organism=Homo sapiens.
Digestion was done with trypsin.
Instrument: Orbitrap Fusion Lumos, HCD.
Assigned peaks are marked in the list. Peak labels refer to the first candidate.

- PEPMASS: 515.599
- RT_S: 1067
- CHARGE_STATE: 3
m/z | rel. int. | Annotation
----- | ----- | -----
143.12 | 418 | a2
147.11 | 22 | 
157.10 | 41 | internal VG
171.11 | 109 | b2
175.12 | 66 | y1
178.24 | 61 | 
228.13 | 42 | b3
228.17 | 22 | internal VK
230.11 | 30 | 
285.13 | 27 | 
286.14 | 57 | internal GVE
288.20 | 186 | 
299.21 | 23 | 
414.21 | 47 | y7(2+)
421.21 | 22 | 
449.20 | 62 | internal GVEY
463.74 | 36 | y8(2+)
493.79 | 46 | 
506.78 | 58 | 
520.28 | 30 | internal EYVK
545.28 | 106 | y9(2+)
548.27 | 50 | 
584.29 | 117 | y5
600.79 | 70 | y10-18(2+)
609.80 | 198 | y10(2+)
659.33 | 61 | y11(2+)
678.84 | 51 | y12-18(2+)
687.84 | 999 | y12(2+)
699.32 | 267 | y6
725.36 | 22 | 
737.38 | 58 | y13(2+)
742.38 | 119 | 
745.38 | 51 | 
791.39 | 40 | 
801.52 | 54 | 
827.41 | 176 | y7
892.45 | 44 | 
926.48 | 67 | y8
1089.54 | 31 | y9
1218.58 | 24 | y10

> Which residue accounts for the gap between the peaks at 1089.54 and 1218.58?
The gap equals 129.04 and corresponds to glutamate (E), which has a residue mass of 129.04.

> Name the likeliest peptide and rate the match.
AVGVEYVKN[+0.9840]GQSHR
Estimated confidence: very strong

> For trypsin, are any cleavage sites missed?
The chain stayed uncut after K8, which makes 1.

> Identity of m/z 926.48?
The signal at m/z 926.48 is annotated y8: the last 8 residues (VKNGQSHR), charge 1+.

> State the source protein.
Choline dehydrogenase, mitochondrial (CHDH, Q8NE62), residues 272 to 285.